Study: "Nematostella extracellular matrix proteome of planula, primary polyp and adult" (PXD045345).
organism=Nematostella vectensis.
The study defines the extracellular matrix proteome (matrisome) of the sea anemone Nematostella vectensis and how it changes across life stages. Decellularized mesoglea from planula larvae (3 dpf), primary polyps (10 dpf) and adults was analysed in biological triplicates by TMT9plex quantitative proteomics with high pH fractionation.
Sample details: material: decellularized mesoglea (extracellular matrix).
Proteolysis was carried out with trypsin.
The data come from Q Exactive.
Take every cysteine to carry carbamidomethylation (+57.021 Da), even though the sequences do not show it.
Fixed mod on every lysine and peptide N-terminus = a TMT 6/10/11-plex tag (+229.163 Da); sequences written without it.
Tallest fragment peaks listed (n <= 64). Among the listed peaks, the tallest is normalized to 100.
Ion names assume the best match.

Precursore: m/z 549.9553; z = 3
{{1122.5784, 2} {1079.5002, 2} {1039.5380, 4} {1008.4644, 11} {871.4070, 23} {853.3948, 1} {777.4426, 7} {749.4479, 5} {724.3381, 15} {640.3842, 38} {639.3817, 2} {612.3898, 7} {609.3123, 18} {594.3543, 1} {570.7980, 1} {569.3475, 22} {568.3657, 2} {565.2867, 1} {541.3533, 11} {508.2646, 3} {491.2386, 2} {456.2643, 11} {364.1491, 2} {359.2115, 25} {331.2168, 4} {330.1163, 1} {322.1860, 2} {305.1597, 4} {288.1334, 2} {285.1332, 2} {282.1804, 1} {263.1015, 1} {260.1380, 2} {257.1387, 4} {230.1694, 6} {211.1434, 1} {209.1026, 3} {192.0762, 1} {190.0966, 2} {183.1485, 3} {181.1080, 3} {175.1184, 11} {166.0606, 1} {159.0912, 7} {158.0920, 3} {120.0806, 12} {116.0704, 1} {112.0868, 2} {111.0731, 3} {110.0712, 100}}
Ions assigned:
110.07 → imm H
640.38 → b4
359.21 → b1
871.41 → y6
569.35 → b3
609.31 → y4
724.34 → y5
120.08 → imm F
175.12 → y1
1008.46 → y7
541.35 → a3
456.26 → b2
612.39 → a4
777.44 → b5
159.09 → imm W
230.17 → cleaved tag
749.45 → a5
331.22 → a1
1039.54 → b7
305.16 → y4 2+
257.14 → int(HF-CO)
508.26 → y3
209.10 → int(AH)
111.07 → imm H isotope
181.11 → int(AH-CO)
158.09 → y1-NH3
183.15 → int(PI-CO)
285.13 → int(HF)
322.19 → y2
1079.50 → y8
288.13 → int(TW)
112.09 → imm R-NH3
364.15 → int(FDT)
491.24 → y3-NH3
260.14 → int(TW-CO)
1122.58 → b8-H2O
570.80 → b8 2+
263.10 → int(FD)
282.18 → int(PIA)
211.14 → int(PI)
853.39 → y6-H2O
Best match: EPIAHFDTWFR
Assignment confidence: firm
Modifications: only the fixed ones
Elemental formula: C76[13C]4H111N18[15N]O19
Precursor error: +2.0 ppm
Intensity explained: 97%
Backbone bonds with an ion: 10 of 10
Taxon: Nematostella vectensis
Measured neutral mass: 1646.844 Da